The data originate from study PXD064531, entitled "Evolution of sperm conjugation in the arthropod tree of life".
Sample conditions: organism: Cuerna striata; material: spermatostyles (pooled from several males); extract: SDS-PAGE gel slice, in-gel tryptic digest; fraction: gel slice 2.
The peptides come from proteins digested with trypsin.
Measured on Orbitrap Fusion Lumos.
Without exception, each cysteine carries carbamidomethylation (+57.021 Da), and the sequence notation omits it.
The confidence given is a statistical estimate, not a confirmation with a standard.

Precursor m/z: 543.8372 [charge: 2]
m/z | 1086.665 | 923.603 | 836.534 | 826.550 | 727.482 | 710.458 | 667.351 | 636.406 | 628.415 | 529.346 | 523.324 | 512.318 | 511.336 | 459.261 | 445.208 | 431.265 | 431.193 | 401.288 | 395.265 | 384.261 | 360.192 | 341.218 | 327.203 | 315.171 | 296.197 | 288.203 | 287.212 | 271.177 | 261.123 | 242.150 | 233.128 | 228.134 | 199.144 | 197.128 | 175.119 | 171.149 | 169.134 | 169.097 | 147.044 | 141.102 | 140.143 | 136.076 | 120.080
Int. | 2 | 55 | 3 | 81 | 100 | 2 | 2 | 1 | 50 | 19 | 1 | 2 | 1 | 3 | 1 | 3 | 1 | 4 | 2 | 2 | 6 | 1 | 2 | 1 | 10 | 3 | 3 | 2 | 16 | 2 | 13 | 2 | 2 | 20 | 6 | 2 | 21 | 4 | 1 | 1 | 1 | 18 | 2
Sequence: YPVVVQILR
Probability: 99%
Modifications: none
Monoisotopic mass: 1085.6597 Da
Precursor error: +0.1 ppm
Cleavages seen: 8 of 8
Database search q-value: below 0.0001
Order taken from the database: none
Peak identities:
175.119  y1
288.203  y2
401.288  y3
529.346  y4
628.415  y5
727.482  y6
826.550  y7
923.603  y8
261.123  b2
360.192  b3
459.261  b4
271.177  y2-NH3
384.261  y3-NH3
511.336  y4-H2O
512.318  y4-NH3
710.458  y6-NH3
233.128  a2
431.265  a4
1086.665  parent
169.134  internal PV-CO
171.149  internal VV-CO
197.128  internal PV
199.144  internal VV
228.134  internal VQ
242.150  internal QI
296.197  internal PVV
327.203  internal VVQ
341.218  internal VQI
395.265  internal PVVV
523.324  internal PVVVQ
636.406  internal PVVVQI
136.076  Imm-Y